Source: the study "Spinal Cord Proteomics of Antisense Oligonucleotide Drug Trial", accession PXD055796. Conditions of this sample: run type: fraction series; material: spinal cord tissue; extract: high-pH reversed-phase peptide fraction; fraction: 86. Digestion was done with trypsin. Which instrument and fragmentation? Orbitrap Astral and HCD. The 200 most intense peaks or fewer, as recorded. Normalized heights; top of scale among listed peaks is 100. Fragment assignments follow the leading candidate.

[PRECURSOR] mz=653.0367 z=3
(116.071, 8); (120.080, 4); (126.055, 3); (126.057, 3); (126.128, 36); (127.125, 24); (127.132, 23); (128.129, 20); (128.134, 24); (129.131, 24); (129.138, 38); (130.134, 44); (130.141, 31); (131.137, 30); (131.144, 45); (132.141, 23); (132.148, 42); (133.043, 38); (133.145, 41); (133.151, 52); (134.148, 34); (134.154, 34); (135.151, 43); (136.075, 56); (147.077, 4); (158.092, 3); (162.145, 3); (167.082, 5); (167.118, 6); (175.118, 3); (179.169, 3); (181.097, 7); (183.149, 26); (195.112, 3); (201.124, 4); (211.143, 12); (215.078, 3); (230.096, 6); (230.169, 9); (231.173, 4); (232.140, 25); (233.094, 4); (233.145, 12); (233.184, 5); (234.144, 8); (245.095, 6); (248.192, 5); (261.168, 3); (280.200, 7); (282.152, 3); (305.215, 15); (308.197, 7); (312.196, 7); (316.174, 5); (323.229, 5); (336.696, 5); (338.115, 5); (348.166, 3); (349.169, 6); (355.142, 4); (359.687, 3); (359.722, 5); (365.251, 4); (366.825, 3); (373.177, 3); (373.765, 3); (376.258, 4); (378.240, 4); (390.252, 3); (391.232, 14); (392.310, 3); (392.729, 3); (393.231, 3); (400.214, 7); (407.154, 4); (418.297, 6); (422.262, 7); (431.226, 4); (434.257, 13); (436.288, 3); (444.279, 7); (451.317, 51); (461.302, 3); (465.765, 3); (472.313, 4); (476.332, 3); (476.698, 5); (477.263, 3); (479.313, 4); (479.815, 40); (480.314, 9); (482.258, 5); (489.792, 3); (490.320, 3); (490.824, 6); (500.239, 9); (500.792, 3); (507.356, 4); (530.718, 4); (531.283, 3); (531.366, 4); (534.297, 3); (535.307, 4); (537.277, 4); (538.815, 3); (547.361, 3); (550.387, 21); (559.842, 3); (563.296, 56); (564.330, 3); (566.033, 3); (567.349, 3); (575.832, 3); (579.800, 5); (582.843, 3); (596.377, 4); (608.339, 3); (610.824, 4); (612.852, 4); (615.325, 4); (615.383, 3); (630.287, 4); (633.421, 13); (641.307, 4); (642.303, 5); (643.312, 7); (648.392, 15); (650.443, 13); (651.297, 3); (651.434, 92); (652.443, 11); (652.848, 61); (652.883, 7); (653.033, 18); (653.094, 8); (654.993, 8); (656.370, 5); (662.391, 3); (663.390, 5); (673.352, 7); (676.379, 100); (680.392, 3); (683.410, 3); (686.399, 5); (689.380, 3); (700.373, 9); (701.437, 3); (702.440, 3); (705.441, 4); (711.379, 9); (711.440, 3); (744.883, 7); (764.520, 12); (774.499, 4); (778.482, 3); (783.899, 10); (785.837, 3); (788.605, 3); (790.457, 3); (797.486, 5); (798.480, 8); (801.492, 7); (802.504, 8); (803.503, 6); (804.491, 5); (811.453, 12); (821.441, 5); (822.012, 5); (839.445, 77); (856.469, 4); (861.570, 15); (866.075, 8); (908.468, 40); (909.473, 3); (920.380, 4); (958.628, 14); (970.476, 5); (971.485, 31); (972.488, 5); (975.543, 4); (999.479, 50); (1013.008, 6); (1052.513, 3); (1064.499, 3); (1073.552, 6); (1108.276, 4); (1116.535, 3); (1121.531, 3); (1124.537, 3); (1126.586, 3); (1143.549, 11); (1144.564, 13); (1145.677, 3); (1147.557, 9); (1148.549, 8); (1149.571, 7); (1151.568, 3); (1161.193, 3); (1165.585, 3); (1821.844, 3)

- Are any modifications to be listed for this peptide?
  Yes. On the peptide: a TMTpro tag on the N-terminus, carbamidomethylation on C5 and a TMTpro tag on K11.

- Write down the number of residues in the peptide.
  The peptide has 11 residues.

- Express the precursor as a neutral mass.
  Neutral mass: 1956.088 Da; formula: (m/z − 1.00728) × 3.

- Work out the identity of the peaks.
  676.379,b3
651.434,y3
839.445,b4
136.075,imm(Y)
563.296,b2
133.151,reporter ion
451.317,y1
999.479,b5
131.144,reporter ion
130.134,reporter ion
135.151,reporter ion
132.148,reporter ion
133.145,reporter ion
479.815,y6^2
129.138,reporter ion
133.043,imm(C(cam))
126.128,reporter ion
134.148,reporter ion
134.154,reporter ion
130.141,reporter ion
971.485,a5
131.137,reporter ion
183.149,int(PI-28)
129.131,reporter ion
128.134,reporter ion
127.125,reporter ion
127.132,reporter ion
132.141,reporter ion
550.387,y2
128.129,reporter ion
653.033,precursor^3
648.392,a3
861.570,y5
305.215,intact tag
958.628,y6
434.257,b1
633.421,y3-18
764.520,y4
211.143,int(PI)
811.453,a4
652.443,y3+i
480.314,y6^2+i
308.197,int(PPI)
167.118,int(PP-28)
972.488,a5+i
821.441,b4-18
535.307,a2
201.124,int(TV)
355.142,int(C[+57.0215]PP)
195.112,int(PP)
689.380,y9-17^2

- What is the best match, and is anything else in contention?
  [+304.2071]-EELYC[+57.0215]PPITVK[+304.2071] [almost certain, 99%]

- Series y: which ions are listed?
  y1, y2, y3, y4, y5 and y6.

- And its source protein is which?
  Dysferlin (DYSF, O75923), residues 1394 to 1404.

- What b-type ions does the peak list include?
  b1, b2, b3, b4 and b5.

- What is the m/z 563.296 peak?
  The peak at m/z 563.296 belongs to b2, i.e. the first 2 residues (EE), charge 1+.